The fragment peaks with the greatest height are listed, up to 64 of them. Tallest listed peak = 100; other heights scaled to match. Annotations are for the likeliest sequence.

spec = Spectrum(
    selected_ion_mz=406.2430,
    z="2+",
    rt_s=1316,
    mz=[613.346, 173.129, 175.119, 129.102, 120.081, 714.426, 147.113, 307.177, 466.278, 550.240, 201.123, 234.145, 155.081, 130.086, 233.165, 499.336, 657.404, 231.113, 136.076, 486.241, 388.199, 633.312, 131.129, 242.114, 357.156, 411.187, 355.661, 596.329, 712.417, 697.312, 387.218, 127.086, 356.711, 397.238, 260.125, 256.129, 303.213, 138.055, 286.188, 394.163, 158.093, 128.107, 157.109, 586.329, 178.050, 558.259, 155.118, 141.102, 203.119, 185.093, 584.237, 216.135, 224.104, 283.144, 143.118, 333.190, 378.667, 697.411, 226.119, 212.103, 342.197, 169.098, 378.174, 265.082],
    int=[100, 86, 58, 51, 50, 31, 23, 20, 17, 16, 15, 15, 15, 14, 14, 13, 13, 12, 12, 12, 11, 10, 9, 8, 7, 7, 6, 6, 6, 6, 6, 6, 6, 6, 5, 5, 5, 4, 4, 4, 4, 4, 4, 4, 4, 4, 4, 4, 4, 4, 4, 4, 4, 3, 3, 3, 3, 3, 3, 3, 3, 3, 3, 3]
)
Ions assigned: 147.113 y1 +K, 303.213 y2 +R, 499.336 y4 +PV, 657.404 y6 +SA, 714.426 y7 +G, 155.081 b2 +PG, 242.114 b3 +S, 333.190 b7(2+), 129.102 y1-H2O, 130.086 y1-NH3, 286.188 y2-NH3, 224.104 b3-H2O, 127.086 a2, 397.238 parent-H2O(2+)
Ranking:
- PGSAPVRK, probability 99%
Mods: none | Molecular formula: C35H62N12O10 | Theoretical neutral mass: 810.4712 Da | Error: +0.3 ppm | Intensity explained: 24% | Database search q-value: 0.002 | From protein: MN-Alpha2 (A0A1L6V006) | Specificity: one end was not made by the enzyme | Residues the ladder does not order: P5-V6

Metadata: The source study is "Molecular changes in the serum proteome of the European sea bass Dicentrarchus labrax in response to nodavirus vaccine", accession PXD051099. Organism of origin: Dicentrarchus labrax. Recorded for this sample: material: blood serum. Digestion was done with trypsin. Recorded on Orbitrap Exploris 480.